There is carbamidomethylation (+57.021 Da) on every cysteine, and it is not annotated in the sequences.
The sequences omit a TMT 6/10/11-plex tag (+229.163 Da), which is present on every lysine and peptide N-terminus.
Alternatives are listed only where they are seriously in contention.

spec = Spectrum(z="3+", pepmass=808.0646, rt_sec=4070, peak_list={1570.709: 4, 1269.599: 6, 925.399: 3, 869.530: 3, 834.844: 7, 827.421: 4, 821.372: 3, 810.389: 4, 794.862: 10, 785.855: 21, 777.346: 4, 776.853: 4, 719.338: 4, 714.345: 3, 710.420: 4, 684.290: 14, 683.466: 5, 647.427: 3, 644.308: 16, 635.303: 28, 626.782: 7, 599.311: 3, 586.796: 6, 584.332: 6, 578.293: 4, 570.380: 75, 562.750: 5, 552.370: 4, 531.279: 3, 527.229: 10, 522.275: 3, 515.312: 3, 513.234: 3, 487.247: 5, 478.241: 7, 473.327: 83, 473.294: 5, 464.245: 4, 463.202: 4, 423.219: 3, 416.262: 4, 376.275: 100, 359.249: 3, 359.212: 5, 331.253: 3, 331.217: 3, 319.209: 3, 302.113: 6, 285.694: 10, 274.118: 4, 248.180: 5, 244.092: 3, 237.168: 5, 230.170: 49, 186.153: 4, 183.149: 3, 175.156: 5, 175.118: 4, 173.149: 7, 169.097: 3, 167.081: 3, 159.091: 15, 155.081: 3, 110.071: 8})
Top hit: ERS[+79.9663]GGEQAQDWDALPPK (firm)
Explained intensity: 78%
Bonds covered: 13 of 16
Organism: Homo sapiens
Observed mass: 2421.172 Da
Residues the ladder does not order: S3-E6
Matched peaks: 376.28: y(1), 473.33: y(2), 237.17: y(2)^2, 570.38: y(3), 285.69: y(3)^2, 683.47: y(4), 869.53: y(6), 359.21: b(1), 515.31: b(2), 925.40: b(6), 463.20: b(6)^2, 527.23: b(7)^2, 562.75: b(8)^2, 626.78: b(9)^2, 684.29: b(10)^2, 834.84: b(12)^2, 359.25: y(1)-NH3, 552.37: y(3)-H2O, 584.33: b(3)-H3PO4, 827.42: b(6)-H3PO4, 478.24: b(7)-H3PO4^2, 1269.60: b(10)-H3PO4, 635.30: b(10)-H3PO4^2, 1570.71: b(12)-H3PO4, 785.86: b(12)-H3PO4^2, 821.37: b(13)-H3PO4^2, 331.22: a(1), 244.09: int(QD), 274.12: int(DW-CO), 302.11: int(DW), 159.09: W immonium, 230.17: cleaved tag

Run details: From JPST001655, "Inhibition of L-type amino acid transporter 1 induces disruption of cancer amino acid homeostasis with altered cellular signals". Derived from Homo sapiens. Recorded for this sample: material: biliary tract cancer cells; strain: KKU-100; time: 15 min; extract: Fe(III)-IMAC phosphopeptide enrichment. The peptides result from digestion with trypsin. The experiment used Q Exactive as its mass spectrometer.